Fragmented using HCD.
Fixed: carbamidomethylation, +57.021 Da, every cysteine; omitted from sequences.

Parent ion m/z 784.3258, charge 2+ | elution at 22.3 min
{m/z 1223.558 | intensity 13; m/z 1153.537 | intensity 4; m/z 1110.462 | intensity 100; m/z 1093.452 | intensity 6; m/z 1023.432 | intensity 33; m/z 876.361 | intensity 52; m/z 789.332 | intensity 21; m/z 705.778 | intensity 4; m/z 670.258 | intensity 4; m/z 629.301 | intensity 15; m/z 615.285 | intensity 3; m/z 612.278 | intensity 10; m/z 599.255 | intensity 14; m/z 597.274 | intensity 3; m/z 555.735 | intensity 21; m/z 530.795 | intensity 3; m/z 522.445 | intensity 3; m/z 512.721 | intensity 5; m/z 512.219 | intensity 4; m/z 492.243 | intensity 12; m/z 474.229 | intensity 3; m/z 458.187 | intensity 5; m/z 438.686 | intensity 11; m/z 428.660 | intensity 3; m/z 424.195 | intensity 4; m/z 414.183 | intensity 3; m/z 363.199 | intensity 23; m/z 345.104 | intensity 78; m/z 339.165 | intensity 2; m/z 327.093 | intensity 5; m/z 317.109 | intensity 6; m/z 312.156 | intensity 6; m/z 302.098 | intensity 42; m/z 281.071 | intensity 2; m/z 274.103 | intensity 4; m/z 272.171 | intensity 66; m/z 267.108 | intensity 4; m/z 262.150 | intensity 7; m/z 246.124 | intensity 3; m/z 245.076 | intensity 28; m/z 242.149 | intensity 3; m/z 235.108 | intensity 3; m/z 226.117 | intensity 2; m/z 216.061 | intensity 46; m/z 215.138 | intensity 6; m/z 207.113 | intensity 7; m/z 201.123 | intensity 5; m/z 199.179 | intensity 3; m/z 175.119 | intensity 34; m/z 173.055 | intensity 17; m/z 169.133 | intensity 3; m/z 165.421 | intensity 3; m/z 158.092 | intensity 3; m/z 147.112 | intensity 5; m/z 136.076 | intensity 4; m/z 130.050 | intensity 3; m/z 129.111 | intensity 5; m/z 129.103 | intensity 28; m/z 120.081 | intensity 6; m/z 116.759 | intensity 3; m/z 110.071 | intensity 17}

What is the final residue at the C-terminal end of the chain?
The residue is arginine (R).

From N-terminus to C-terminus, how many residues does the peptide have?
Residues: 13.

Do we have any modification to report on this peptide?
Yes, it bears carbamylation on the N-terminus.

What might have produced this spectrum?
1. [Carbamyl]-GDEISFSCHETSR: high

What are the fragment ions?
y9 (1110.462), b3 (345.104), y7 (876.361), b2 (216.061), y1 (175.119), y8 (1023.432), internal DE (245.076), y3 (363.199), y6 (789.332), y9^2 (555.735), imm H (110.071), y5 (629.301), y10 (1223.558), y4 (492.243), y7^2 (438.686), y10^2 (612.278), y2 (262.150), internal SF-CO (207.113), a3 (317.109), imm F (120.081), b4 (458.187), internal IS (201.123), y8^2 isotope (512.721), b3-H2O (327.093), y8^2 (512.219), internal HE (267.108), y1-NH3 (158.092), internal SF (235.108), y4-H2O (474.229)